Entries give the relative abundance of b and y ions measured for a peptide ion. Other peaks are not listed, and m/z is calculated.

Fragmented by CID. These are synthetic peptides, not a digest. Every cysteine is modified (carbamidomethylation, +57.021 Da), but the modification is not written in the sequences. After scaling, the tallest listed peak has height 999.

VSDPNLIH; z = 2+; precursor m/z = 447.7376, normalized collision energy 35
156.08 50 y1
187.11 330 b2
269.16 40 y2
297.17 50 y5++
302.13 300 b3
354.69 320 y6++
382.24 20 y3
398.20 70 y7++
496.29 20 y4
593.34 929 y5
626.31 30 b6
708.37 999 y6
739.40 60 b7
795.40 290 y7

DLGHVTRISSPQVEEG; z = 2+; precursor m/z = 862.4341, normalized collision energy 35
334.12 20 y3
423.20 70 b4
433.19 40 y4
446.75 10 b8++
490.27 20 b9++
522.27 120 b5
533.79 30 b10++
551.28 10 y10++
561.25 30 y5
582.31 50 b11++
601.80 20 y11++
623.31 60 b6
646.34 470 b12++
651.34 10 y12++
658.30 789 y6
695.88 709 b13++
719.87 70 y13++
745.34 260 y7
748.38 90 y14++
760.40 879 b14++
779.42 160 b7
804.92 200 y15++
824.92 869 b15++
832.37 150 y8
892.50 250 b8
945.45 60 y9
979.53 390 b9
1066.56 999 b10
1101.55 80 y10
1163.62 30 b11
1202.60 200 y11
1291.68 100 b12
1301.67 80 y12
1390.74 130 b13
1495.75 10 y14

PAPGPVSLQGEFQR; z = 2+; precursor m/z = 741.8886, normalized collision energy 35
580.81 20 y10++
636.31 20 y5
657.84 999 y12++
693.36 30 y13++
764.37 20 y6
964.48 30 y8
1160.61 20 y10
1314.68 20 y12